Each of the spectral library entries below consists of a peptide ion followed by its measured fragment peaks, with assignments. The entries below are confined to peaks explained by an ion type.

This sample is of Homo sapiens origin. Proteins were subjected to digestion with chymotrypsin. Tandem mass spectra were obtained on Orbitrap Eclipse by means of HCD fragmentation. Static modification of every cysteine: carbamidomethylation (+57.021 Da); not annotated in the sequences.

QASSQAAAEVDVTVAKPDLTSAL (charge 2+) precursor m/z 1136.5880
172.108	176	a2
200.103	419	b2
200.139	142	internal AK
213.086	163	internal PD
216.098	168	internal SQ
269.125	133	b3-H2O
270.108	216	b3-NH3
287.135	296	b3
303.130	160	internal SSQ
326.171	231	internal PDL
356.157	317	b4-H2O
374.168	294	b4
415.219	156	internal VDVT
484.217	230	b5-H2O
485.203	377	b5-NH3
502.225	129	b5
514.253	160	internal PDLTS
555.253	196	b6-H2O
556.237	999	b6-NH3
573.266	171	b6
585.292	258	internal PDLTSA
626.296	148	b7-H2O
627.275	465	b7-NH3
644.301	138	b7
716.383	611	y7
827.360	149	b9-NH3
844.476	532	y8
915.514	506	y9
1014.583	207	y10
1115.629	339	y11
1214.695	228	y12
1329.718	289	y13
1330.727	352	y13 isotope
1428.782	234	y14
1557.832	182	y15
1558.842	215	y15 isotope
1628.871	308	y16
1629.867	384	y16 isotope
1699.915	237	y17
1700.912	314	y17 isotope
1770.957	152	y18
1771.951	197	y18 isotope
Confidence in the match: 99%

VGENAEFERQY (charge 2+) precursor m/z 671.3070
120.080	51	immonium F
129.101	328	a2
136.075	176	immonium Y
157.096	257	b2
158.091	56	internal NA-CO
182.080	65	y1
186.086	103	internal NA
187.070	189	internal GE
226.081	81	internal EN-H2O
244.091	86	internal EN
286.140	114	b3
292.128	73	y2-H2O
293.112	68	y2-NH3
297.118	56	internal ENA-H2O
301.113	174	internal GEN
315.129	81	internal ENA
372.150	104	internal GENA
383.156	116	b4-NH3
400.181	68	b4
449.213	101	y3-NH3
454.194	65	b5-NH3
466.240	328	y3
471.219	70	b5
562.261	66	internal EFER
578.258	55	y4-NH3
595.283	306	y4
725.330	83	y5-NH3
742.351	958	y5
853.384	123	y6-H2O
854.377	105	y6-NH3
871.395	999	y6
942.431	635	y7
1032.476	68	b9
1038.468	91	y8-H2O
1039.454	184	y8-NH3
1056.474	611	y8
1167.512	52	y9-H2O
1168.491	64	y9-NH3
1185.520	161	y9
1225.514	198	y10-NH3
1242.538	657	y10
Confidence in the match: 99%

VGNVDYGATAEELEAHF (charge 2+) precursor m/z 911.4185
120.081	124	immonium F
136.076	204	immonium Y
157.097	237	b2
271.140	999	b3
292.129	358	internal YGA
303.145	531	y2
329.145	112	internal NVD
342.213	297	a4
370.208	142	b4
374.179	156	y3
378.167	127	internal VDY
386.167	203	internal GNVD
485.231	161	b5
503.226	237	y4
616.308	174	y5
745.350	139	y6
874.388	141	y7
945.430	190	y8
1046.477	249	y9
1117.513	170	y10
1174.531	639	y11
1337.593	341	y12
1452.618	415	y13
1453.621	510	y13 isotope
Confidence in the match: 99%

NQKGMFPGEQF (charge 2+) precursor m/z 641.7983
120.080	455	immonium F
155.081	239	internal PG
166.086	511	y1
187.071	135	internal GE
226.082	219	b2-NH3
240.098	137	internal EQ-H2O
243.109	355	b2
258.110	102	internal EQ
276.134	775	y2-H2O
277.118	718	y2-NH3
284.124	574	internal PGE
294.145	265	y2
315.132	90	internal GEQ
354.177	90	b3-NH3
411.199	104	b4-NH3
412.183	840	internal PGEQ
428.224	139	b4
464.233	323	internal KGMF
531.270	81	a5
542.233	239	b5-NH3
559.261	415	b5
560.241	238	y5-NH3
577.263	999	y5
678.335	136	a6
688.326	97	b6-H2O
689.312	222	b6-NH3
706.334	747	b6
724.331	218	y6
842.395	83	b8-H2O
860.413	215	b8
989.452	362	b9
1040.484	98	y9
Confidence in the match: 99%

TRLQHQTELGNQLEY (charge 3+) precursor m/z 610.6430
136.075	496	immonium Y
182.081	465	y1
293.113	504	y2-H2O
433.235	134	b7++
497.757	758	b8++
499.299	308	b4
554.301	545	b9++
582.810	589	b10++
630.826	138	b11-H2O++
631.323	181	b11-NH3++
636.363	306	b5
639.833	879	b11++
695.352	520	b12-NH3++
703.862	999	b12++
764.414	272	b6
865.465	142	b7
994.508	252	b8
1107.586	237	b9
1278.654	236	b11
Confidence in the match: 99%